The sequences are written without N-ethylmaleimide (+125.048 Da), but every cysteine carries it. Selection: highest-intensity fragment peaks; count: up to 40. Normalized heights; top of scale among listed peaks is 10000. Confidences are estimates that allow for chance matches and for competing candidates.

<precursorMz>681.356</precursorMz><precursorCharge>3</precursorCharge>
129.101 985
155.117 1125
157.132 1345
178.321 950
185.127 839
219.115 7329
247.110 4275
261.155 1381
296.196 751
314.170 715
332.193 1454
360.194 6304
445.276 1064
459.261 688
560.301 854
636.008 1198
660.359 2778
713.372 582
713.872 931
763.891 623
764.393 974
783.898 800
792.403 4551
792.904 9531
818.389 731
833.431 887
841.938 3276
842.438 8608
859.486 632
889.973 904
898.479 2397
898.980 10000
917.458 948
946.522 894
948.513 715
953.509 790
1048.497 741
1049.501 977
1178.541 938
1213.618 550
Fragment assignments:
y(2) 261.155
y(3) 332.193
y(4) 445.276
y(5) 560.301
y(8) 859.486
y(9) 946.522
y(14)^2 713.372
y(15)^2 763.891
y(16)^2 792.403
y(17)^2 841.938
y(18)^2 898.479
b(2) 247.110
b(3) 360.194
b(4) 459.261
y(1)-H2O 129.101
y(16)-NH3^2 783.898
y(17)-NH3^2 833.431
y(18)-NH3^2 889.973
b(3)-CH4SO 296.196
a(2) 219.115
LA-CO internal 157.132
LA internal 185.127
y(14)^2 13C 713.872
y(15)^2 13C 764.393
Leading candidate: M[Oxidation]VLVGTGGVEHSSLVDLANK
Probability correct: 0.99
Other contenders: none
PTMs: oxidation on M1
Calculated mass: 2041.0514 Da
Precursor neutral mass: 2041.046 Da
Stretches of unproven order: M1-V2, G7-H11, S13-V15, N19-K20

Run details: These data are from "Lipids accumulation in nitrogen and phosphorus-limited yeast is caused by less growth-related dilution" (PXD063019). Species in the dataset: Yarrowia lipolytica and Rhodotorula toruloides. The sample: strain: IFO0880; material: cells; method: label-free data-dependent acquisition, Orbitrap Fusion Lumos. Proteins were digested with trypsin. Peptide fragmentation: HCD.